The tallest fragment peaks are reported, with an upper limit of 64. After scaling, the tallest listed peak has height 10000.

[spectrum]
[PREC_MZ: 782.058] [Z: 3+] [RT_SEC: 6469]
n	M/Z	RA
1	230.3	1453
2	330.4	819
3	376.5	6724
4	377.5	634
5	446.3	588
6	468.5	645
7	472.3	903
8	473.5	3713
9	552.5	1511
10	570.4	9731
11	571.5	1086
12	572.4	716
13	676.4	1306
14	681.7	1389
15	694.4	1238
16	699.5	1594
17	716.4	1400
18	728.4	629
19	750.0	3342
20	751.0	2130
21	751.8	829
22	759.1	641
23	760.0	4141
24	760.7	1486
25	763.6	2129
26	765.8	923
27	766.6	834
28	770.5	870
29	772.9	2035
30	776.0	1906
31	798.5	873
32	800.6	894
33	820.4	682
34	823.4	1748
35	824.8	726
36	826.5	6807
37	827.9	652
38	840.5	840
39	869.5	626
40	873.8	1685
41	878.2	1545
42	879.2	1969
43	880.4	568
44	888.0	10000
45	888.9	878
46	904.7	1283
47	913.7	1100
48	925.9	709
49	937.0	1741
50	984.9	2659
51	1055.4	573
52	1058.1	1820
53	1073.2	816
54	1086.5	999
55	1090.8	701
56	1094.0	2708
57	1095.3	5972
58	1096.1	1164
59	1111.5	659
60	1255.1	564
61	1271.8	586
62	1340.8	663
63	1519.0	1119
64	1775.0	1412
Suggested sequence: unidentified

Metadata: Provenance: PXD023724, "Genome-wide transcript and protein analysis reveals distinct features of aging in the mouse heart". The sample was prepared from Mus musculus. Cross-sectional aging study of hearts from genetically diverse Diversity Outbred mice at 6, 12 and 18 months of age, combining transcriptome and TMT proteome data to find age-related changes and genetic loci modulating them. Ten mice of mixed age and sex were labelled per TMT 10-plex batch, and each batch was fractionated. Recorded for this sample: strain: Diversity Outbred; material: heart; mixed in run: 10 mice of ages 6, 12 and 18 months, both sexes. Enzyme used for proteolysis: trypsin. Acquired on Orbitrap Fusion with CID. Expect fragment mass errors of up to 0.5 m/z.